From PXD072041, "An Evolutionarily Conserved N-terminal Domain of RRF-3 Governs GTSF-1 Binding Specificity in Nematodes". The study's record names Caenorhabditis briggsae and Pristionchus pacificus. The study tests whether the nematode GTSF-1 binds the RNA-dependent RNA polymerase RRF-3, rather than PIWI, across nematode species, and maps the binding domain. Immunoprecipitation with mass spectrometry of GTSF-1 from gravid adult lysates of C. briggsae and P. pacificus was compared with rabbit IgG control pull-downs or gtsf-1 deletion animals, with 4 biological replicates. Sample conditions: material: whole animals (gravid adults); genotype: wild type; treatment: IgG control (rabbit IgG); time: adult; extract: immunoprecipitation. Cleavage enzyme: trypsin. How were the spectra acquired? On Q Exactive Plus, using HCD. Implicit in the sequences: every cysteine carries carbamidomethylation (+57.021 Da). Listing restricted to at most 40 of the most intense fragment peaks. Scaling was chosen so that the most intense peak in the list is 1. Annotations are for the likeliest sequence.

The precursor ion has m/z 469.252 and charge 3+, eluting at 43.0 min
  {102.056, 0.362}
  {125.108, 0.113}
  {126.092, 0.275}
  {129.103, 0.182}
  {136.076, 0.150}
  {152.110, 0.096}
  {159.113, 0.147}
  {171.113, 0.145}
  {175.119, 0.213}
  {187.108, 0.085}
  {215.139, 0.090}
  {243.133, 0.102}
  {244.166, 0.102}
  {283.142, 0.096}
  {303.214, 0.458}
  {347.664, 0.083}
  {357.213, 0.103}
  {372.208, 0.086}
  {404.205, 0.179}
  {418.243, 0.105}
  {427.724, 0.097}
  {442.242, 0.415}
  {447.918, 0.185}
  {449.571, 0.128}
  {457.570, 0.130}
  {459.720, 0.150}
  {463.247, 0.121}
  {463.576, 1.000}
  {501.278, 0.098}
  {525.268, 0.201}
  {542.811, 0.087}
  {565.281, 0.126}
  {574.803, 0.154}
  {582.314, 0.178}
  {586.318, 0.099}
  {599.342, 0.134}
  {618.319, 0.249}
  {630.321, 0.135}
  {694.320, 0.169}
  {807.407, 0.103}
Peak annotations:
- 175.119: y1 +R
- 303.214: y2 +K
- 152.110: y2(2+)
- 418.243: y3 +D
- 565.281: y4 +M(+15.99)
- 283.142: y4(2+)
- 694.320: y5 +E
- 347.664: y5(2+)
- 807.407: y6 +L
- 404.205: y6(2+)
- 525.268: y8(2+) +IE
- 574.803: y9(2+) +V
- 618.319: y10(2+) +S
- 171.113: b1 +(+42.01)-K
- 357.213: b3 +SV
- 599.342: b5 +IE
- 501.278: y4-64
- 630.321: y5-64
- 372.208: y6-64(2+)
- 459.720: y7-18(2+)
- 586.318: y10-64(2+)
- 582.314: b5-17
- 447.918: precursor-64(3+)
- 463.247: precursor-18(3+)
- 463.576: precursor-17(3+)
- 159.113: int. SV-28
- 187.108: int. SV
- 215.139: int. IE-28
- 243.133: int. IE
- 102.056: E immonium
Putative peptide: (+42.01)-KSVIELEM(+15.99)DKR
Match probability: 90%
Alternatives: nothing close
Monoisotopic mass: 1404.7283 Da
Backbone bonds with an ion: 9 of 10
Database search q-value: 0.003
Neutral mass: 1404.734 Da
Residues the ladder does not order: I4-E5